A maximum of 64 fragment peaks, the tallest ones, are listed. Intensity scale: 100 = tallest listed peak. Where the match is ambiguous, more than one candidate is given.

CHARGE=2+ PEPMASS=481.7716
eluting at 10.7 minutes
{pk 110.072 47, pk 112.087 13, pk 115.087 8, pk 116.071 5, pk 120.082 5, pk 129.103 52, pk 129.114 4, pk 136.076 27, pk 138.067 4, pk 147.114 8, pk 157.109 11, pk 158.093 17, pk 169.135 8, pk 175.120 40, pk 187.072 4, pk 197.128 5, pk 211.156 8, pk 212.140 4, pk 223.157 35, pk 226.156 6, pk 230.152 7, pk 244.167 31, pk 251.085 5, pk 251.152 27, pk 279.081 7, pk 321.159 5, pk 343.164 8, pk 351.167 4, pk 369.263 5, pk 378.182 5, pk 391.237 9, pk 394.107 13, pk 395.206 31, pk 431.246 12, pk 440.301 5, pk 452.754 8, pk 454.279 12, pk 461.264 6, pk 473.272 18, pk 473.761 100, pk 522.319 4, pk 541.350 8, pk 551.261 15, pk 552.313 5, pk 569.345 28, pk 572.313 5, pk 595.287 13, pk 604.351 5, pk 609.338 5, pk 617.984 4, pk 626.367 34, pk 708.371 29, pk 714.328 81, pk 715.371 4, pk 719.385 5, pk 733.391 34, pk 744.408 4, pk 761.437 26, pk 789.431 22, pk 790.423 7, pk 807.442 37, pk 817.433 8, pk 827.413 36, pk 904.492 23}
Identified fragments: 120.082: F immonium, 129.103: y1-H2O, 147.114: y1, 212.140: b2-H2O, 226.156: y2-H2O, 230.152: b2, 244.167: y2, 391.237: y3, 431.246: y7^2+, 473.272: y4-NH3, 572.313: b5, 604.351: y5, 715.371: y6-H2O, 719.385: b6, 733.391: y6
Best match: TKENVFPK
Confidence in the match: high, 90%
Calculated monoisotopic mass: 961.5233 Da | Precursor error: +5.6 ppm | Explained intensity: 19% | Backbone bonds with an ion: 6 of 7 | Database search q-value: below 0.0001 | Precursor neutral mass: 961.529 Da

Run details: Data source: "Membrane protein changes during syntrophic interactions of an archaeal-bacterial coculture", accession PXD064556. Species in the dataset: Nitratidesulfovibrio vulgaris str. Hildenborough and Methanococcus maripaludis S2. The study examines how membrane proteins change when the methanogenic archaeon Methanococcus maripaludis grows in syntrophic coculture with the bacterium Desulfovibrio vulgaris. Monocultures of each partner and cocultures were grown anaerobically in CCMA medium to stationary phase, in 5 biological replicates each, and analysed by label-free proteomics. Recorded for this sample: material: whole cells; medium: CCMA medium, anaerobic, 37 °C; time: stationary phase. Proteolysis was carried out with trypsin. For these measurements the instrument was Orbitrap Exploris 480 and fragmentation was done by HCD.